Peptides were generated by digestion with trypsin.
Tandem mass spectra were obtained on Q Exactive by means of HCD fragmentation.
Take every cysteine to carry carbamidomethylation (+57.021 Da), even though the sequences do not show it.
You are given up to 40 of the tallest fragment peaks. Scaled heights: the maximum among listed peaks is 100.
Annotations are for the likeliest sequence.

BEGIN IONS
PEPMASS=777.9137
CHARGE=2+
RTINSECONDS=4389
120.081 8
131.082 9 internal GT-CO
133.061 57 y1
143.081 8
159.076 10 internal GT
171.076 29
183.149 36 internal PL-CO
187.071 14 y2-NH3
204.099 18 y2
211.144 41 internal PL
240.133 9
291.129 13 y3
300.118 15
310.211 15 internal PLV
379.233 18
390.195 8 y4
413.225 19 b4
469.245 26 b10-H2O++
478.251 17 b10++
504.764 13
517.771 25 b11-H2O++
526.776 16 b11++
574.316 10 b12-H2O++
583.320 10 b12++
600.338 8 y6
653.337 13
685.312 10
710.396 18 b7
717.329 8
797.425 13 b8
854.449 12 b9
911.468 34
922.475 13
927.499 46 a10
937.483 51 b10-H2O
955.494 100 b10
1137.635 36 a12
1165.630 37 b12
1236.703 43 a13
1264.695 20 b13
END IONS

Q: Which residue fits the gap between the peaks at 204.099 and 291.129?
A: The gap equals 87.030 and corresponds to serine (S), which has a residue mass of 87.032.

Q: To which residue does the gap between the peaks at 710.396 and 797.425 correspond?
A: Observed 87.029, residue mass 87.032, matched to serine (S).

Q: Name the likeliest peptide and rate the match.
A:
1. AGQRPSLSGTPLVSAN [99%]

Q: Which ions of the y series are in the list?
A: y1, y2, y3, y4 and y6.

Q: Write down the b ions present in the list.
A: b4, b7, b8, b9, b10, b11, b12 and b13.

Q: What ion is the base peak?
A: That's b10 at m/z 955.494, in other words the first 10 residues (AGQRPSLSGT), charge 1+.